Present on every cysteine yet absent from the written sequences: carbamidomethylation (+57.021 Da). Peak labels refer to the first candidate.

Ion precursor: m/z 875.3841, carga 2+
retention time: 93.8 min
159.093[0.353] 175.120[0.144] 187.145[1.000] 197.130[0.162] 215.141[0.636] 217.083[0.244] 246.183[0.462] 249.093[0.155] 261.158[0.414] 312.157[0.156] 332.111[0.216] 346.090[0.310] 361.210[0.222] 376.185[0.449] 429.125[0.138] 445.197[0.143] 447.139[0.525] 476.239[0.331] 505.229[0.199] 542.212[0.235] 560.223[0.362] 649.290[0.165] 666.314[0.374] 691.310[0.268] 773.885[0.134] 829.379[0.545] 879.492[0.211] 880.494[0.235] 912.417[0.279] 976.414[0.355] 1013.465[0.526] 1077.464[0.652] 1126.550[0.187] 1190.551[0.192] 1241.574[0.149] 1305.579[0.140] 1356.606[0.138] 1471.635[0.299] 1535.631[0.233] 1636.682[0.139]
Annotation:
187.15: a2
1077.46: y8
215.14: b2
829.38: y6
1013.47: y8-CH4SO
447.14: int TDDD
246.18: y2
666.31: y5
560.22: b5
976.41: y7
159.09: Imm-W
476.24: y4
346.09: int DDD
1471.64: y12-CH4SO
912.42: y7-CH4SO
217.08: int TD
542.21: b5-H2O
1535.63: y12
361.21: y3
332.11: int TDD
1190.55: y9
1126.55: y9-CH4SO
649.29: y5-NH3
197.13: b2-H2O
312.16: b3-H2O
249.09: int TM(ox)
1241.57: y10-CH4SO
445.20: b4
1305.58: y10
1636.68: y13
1356.61: y11-CH4SO
Candidate: ITDDDLTM(ox)YW(kyn)DDVK, fairly confident, 90%
Modifications: oxidation on M8 and oxidation to kynurenine on W10
Theoretical neutral mass: 1748.7451 Da
Share of listed intensity explained: 82%
Neutral mass: 1748.754 Da

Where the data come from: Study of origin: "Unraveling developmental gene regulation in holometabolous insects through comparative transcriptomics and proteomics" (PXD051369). Organism: Bombyx mori. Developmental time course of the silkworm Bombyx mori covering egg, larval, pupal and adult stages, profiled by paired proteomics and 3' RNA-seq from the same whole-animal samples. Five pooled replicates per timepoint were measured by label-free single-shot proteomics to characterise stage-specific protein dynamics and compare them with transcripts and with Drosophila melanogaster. Experimental condition: material: whole animal; time: egg, freshly laid (white); stage: egg. The proteins underwent trypsin digestion. Note that the data were acquired on Orbitrap Exploris 480 with HCD fragmentation.